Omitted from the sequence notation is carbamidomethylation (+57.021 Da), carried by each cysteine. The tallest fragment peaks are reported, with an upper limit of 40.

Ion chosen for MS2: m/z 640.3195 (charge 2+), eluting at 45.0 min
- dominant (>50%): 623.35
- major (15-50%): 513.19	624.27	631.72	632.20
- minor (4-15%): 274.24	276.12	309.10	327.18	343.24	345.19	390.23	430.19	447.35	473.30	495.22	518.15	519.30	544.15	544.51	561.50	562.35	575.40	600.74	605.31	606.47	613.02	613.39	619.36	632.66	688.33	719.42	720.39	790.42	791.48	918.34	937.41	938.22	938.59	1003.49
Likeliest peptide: GTIAFANSGANTR (almost certain, 99%)
Mods: none
Formula: C53H86N18O19
Monoisotopic mass: 1278.6317 Da
Explained intensity: 33%
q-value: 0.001
Source protein: Peptidyl-prolyl cis-trans isomerase (AB1Y20_002987, A0AB34J9J4)
Observed mass: 1278.624 Da
Annotated peaks: 276.12 -> y(2) | 343.24 -> b(4) | 390.23 -> y(3) | 473.30 -> b(5)-NH3 | 518.15 -> y(5) | 605.31 -> y(6) | 606.47 -> y(6) 13C | 631.72 -> p-H2O++ | 632.20 -> p-NH3++ | 719.42 -> y(7) | 790.42 -> y(8) | 791.48 -> a(9) | 937.41 -> y(9)

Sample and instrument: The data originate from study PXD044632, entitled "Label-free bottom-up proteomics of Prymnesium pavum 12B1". Sample species: Prymnesium parvum. Experimental condition: strain: 12B1; material: lyophilized cell pellet; extract: tryptic peptides (urea/SDS lysate). Digestion protease: trypsin. The fragmentation method was CID, and the measurements were made on Orbitrap Fusion. The fragment scans are low resolution (about ±0.5 m/z).